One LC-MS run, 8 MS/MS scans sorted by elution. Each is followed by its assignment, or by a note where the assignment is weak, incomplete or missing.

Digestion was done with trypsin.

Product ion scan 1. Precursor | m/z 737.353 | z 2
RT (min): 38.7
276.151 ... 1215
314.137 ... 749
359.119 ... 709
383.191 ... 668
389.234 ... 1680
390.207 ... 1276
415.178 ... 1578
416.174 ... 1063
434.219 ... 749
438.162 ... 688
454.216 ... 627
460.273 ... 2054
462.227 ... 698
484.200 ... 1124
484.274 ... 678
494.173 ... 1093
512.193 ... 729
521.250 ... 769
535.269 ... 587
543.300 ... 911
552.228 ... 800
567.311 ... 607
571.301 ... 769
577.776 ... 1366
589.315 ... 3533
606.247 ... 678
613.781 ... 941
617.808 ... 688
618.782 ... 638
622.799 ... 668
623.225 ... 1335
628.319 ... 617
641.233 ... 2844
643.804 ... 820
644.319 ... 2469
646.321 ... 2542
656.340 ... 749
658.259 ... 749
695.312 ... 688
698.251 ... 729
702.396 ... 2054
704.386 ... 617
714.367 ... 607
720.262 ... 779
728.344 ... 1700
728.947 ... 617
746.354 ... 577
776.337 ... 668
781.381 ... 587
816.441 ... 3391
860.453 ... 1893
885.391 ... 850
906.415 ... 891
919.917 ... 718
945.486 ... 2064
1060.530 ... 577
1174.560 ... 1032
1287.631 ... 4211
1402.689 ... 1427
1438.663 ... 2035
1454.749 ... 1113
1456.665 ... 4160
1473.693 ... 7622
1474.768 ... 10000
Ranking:
1. ADLN(deam)NENLEALEK - 95%
Peak annotations: 276.151 y2+ | 359.119 int N(deam)NE | 389.234 y3+ | 415.178 b4+ | 460.273 y4+ | 512.193 b5-NH3+ | 521.250 y9-H2O++ | 571.301 y5-H2O+ | 589.315 y5+ | 641.233 b6-NH3+ | 644.319 y11++ | 658.259 b6+ | 702.396 y6+ | 728.344 precursor-H2O++ | 816.441 y7+ | 885.391 b8+ | 945.486 y8+ | 1174.560 y10+ | 1287.631 y11+ | 1473.693 precursor+

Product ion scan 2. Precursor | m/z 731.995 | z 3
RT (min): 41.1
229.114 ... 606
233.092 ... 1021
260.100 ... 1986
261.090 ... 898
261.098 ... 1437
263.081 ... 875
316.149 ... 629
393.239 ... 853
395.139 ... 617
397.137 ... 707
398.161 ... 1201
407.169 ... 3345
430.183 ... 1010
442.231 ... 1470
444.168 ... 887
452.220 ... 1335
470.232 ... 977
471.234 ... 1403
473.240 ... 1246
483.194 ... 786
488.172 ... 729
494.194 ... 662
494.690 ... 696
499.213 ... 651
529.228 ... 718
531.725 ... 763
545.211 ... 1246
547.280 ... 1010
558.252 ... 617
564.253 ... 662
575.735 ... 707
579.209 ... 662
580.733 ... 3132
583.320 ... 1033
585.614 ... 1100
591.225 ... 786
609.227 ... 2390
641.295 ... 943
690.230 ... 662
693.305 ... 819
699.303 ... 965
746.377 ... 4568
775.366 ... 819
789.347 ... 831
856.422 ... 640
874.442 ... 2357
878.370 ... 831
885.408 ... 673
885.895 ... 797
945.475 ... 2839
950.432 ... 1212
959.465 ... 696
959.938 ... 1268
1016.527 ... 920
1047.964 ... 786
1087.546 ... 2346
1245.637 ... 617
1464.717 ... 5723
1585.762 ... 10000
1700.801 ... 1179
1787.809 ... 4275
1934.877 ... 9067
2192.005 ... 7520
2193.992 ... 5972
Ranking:
1. VC(cam)FSDPNQ(deam)GTAAAQYIGEHK - 50%
2. VC(cam)FSDPN(deam)QGTAAAQYIGEHK - 50%
Too few site-determining ions to place the modification firmly.
Peak annotations (first sequence): 395.139 int C(cam)FS | 407.169 b3+ | 452.220 y4-H2O+ | 470.232 y4+ | 473.240 y8++ | 499.213 int PNQ(deam)GT | 583.320 y5+ | 591.225 b5-H2O+ | 609.227 b5+ | 746.377 y6+ | 856.422 y7-H2O+ | 874.442 y7+ | 885.408 y17-H2O++ | 885.895 y17-NH3++ | 945.475 y8+ | 1016.527 y9+ | 1047.964 y19++ | 1087.546 y10+ | 1245.637 y12+ | 1585.762 y15+ | 1700.801 y16+ | 1787.809 y17+ | 1934.877 y18+

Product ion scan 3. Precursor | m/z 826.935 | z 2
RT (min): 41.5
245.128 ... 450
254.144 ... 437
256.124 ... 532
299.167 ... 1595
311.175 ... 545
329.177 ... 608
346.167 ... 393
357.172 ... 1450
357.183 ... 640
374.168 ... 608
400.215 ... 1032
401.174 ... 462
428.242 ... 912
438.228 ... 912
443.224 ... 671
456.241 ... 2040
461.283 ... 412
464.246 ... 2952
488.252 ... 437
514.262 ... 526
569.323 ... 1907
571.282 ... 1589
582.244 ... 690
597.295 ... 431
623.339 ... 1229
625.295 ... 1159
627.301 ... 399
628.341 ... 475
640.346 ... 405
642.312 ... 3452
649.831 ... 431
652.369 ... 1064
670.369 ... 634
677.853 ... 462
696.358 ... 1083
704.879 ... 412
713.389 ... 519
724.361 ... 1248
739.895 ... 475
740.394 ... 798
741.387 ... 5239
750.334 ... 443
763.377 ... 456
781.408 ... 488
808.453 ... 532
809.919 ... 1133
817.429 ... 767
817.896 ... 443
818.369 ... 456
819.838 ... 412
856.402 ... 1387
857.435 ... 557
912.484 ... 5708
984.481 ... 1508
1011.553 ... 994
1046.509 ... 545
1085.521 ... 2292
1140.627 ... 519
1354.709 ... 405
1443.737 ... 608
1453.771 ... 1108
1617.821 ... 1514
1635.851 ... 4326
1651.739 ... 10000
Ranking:
1. (cam)-LQTNGAVPDVLQQGR - 65%
Peak annotations: 299.167 b2+ | 400.215 b3+ | 401.174 int QTNG | 456.241 int DVLQ | 488.252 y4+ | 514.262 b4+ | 571.282 b5+ | 625.295 b6-NH3+ | 642.312 b6+ | 677.853 y13++ | 713.389 a7+ | 724.361 b7-NH3+ | 741.387 b7+ | 912.484 y8+ | 1011.553 y9+ | 1354.709 y13+

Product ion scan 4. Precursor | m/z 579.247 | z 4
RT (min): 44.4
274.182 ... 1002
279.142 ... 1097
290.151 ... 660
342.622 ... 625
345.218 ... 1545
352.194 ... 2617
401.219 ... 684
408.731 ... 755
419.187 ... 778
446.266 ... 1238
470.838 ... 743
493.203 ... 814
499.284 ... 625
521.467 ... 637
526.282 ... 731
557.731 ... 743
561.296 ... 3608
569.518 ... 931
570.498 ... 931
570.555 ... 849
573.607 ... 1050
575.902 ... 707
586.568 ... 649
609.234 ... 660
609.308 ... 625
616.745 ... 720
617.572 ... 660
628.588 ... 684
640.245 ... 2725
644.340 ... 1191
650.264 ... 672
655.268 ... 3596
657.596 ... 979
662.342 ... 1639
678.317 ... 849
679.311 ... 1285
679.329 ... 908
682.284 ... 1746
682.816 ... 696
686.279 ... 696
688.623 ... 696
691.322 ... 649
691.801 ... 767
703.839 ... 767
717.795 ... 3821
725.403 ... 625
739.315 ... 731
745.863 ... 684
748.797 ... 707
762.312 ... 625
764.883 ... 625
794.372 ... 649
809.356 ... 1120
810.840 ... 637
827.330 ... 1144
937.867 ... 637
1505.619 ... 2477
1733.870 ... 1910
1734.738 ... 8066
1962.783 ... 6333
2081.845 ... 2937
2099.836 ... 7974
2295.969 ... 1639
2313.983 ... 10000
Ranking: not identified

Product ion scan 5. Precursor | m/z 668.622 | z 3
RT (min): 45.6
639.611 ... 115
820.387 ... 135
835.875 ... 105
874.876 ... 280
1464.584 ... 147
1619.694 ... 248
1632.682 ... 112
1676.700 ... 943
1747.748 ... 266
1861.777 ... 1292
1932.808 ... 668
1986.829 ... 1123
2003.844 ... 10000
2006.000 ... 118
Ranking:
1. AANAGGVATSALEMSQNSMR with a potassium ion in place of a proton (+37.956 Da) (unlocalised) - 40%
Peak annotations: 1619.694 y15+ | 1676.700 y16+ | 1747.748 y17+ | 1861.777 y18+ | 1932.808 y19+ | 2003.844 precursor+

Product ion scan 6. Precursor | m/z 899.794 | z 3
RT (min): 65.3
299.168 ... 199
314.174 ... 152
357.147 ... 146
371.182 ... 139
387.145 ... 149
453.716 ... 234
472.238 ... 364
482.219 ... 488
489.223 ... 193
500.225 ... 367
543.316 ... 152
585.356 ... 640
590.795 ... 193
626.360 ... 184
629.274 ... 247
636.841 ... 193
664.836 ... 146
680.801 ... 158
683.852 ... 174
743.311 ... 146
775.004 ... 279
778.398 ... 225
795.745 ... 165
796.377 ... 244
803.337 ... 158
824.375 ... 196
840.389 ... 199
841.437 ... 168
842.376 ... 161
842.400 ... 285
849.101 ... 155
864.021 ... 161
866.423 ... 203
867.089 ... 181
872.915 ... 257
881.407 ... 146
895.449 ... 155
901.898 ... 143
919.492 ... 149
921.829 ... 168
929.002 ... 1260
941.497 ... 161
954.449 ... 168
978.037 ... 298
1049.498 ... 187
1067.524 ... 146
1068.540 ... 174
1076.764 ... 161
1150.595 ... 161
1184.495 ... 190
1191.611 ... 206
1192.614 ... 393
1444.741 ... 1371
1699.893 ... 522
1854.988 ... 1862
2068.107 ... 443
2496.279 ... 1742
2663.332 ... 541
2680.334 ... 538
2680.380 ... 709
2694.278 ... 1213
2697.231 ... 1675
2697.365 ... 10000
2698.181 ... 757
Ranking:
1. EALGEENVGVAALPTINIGGKDC(cam)Q(deam)LK - 75%
2. EALGEENVGVAALPTIN(deam)IGGKDC(cam)QLK - 5%
Too few site-determining ions to place the modification firmly.
Peak annotations (first sequence): 314.174 b3+ | 453.716 y8++ | 472.238 a5+ | 482.219 b5-H2O+ | 500.225 b5+ | 629.274 b6+ | 743.311 b7+ | 824.375 b8-H2O+ | 841.437 y16-H2O++ | 842.400 b8+ | 881.407 b9-H2O+ | 919.492 y18-H2O++ | 978.037 y19++ | 1192.614 y23++ | 1444.741 y13+ | 1699.893 y16+ | 2697.365 precursor+

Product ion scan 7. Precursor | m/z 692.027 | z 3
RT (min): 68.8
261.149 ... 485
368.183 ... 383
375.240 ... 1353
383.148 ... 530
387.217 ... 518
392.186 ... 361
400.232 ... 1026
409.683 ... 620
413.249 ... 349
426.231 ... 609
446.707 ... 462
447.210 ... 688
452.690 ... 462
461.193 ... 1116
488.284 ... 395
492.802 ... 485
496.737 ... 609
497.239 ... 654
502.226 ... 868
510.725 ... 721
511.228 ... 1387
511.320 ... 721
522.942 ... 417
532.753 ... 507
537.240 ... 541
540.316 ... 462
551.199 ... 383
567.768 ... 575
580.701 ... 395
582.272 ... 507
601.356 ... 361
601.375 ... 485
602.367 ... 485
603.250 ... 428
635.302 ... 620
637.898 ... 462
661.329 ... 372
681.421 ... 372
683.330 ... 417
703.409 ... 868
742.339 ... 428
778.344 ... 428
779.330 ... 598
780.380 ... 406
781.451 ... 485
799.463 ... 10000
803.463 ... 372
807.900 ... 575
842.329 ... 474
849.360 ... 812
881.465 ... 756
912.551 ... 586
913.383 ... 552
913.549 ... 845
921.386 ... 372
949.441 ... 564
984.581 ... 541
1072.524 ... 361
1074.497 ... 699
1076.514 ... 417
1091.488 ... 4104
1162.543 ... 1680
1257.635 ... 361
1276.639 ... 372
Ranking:
1. EALGEENVGVAALPTINIGGK with a sodium ion in place of a proton (+21.982 Da) (unlocalised) - 40%
Peak annotations: 400.232 y8++ | 426.231 int PTIN | 488.284 y5+ | 601.375 y6+ | 703.409 y15-H2O++ | 781.451 y8-H2O+ | 799.463 y8+ | 912.551 y9+ | 921.386 b9+ | 1091.488 b11+ | 1162.543 b12+

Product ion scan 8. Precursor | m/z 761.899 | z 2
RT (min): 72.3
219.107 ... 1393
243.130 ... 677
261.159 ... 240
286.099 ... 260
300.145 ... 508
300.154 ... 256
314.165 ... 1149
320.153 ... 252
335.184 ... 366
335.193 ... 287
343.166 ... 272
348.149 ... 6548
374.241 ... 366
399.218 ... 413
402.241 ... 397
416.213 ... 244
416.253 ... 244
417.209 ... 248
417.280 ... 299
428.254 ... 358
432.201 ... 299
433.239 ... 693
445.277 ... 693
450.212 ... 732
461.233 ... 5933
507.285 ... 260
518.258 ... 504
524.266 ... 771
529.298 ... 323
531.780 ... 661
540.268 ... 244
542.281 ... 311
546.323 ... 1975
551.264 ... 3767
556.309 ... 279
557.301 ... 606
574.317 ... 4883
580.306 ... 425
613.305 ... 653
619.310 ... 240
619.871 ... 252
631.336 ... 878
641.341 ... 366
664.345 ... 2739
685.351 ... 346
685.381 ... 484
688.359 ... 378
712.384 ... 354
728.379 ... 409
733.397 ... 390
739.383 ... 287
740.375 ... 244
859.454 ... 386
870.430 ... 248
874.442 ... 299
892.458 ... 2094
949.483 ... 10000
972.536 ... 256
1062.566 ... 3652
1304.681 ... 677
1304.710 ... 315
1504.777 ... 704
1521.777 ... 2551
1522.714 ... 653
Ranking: no peptide assigned